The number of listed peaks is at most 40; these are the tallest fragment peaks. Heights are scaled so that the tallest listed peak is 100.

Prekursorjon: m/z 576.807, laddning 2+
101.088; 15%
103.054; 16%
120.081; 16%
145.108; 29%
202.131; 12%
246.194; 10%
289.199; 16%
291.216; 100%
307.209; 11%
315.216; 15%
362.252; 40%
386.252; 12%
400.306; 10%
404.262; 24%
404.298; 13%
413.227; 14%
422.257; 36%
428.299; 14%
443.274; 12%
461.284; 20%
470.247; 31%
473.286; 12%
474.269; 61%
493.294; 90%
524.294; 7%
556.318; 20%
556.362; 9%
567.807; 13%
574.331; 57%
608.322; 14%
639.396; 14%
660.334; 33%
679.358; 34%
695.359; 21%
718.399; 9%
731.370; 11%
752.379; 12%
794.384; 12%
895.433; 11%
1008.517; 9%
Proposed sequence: (itraq4)-LTDADAMK(itraq4)
Match probability: 0.99
Modifications: an iTRAQ 4-plex tag on the N-terminus and an iTRAQ 4-plex tag on K8
Chemical formula: C43[13C]6H85N11[15N]2O16S
Share of listed intensity explained: 49%
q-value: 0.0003
Source protein: ATP synthase F(1) complex subunit alpha, mitochondrial (ATP5F1A, P25705)
Organism: Homo sapiens
Measured neutral mass: 1151.599 Da
Order not fixed by the main ion series: none
Fragment matches: 291.216 (y1), 493.294 (y3), 474.269 (b3), 422.257 (y2), 679.358 (y5), 660.334 (b5), 145.108 (cleaved tag), 608.322 (y4), 567.807 (parent-H2O²⁺), 794.384 (y6), 895.433 (y7), 731.370 (b6)

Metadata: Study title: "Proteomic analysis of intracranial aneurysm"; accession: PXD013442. The sample was sourced from Homo sapiens. Sample details: material: brain vessel tissue; groups in itraq mix: control and three intracranial aneurysm subgroups (pooled). The sample was digested using trypsin. Instrument used: LTQ Orbitrap. Fragmentation used: HCD.